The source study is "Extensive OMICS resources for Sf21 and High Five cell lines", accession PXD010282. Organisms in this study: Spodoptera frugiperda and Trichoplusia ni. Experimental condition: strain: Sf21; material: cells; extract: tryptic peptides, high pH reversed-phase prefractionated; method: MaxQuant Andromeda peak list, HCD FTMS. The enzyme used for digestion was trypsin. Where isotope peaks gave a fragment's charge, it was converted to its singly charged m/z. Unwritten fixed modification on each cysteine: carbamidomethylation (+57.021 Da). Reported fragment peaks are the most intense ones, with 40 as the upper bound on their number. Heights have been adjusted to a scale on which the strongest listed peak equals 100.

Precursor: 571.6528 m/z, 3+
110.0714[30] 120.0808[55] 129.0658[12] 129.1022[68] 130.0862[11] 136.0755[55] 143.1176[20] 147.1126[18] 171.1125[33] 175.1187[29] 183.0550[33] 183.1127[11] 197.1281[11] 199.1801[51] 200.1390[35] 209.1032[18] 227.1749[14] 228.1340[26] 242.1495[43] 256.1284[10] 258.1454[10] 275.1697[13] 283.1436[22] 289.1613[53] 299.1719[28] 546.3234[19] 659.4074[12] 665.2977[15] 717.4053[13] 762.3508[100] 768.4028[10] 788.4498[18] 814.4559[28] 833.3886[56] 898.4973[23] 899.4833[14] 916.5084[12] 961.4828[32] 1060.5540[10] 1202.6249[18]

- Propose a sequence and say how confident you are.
  IGLQVAAVKAPGFGDNR, 99%

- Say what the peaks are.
  762.3508 [y7+] | 833.3886 [y8+] | 120.0808 [imm F] | 289.1613 [y2+] | 242.1495 [int VAA] | 171.1125 [b2+] | 961.4828 [y9+] | 175.1187 [y1+] | 299.1719 [int GLQ] | 143.1176 [a2+] | 1202.6249 [y12+] | 665.2977 [y6+] | 1060.5540 [y10+]

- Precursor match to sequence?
  The mass error is -0.2 ppm, as the calculated m/z is 571.6529.

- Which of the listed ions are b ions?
  b2.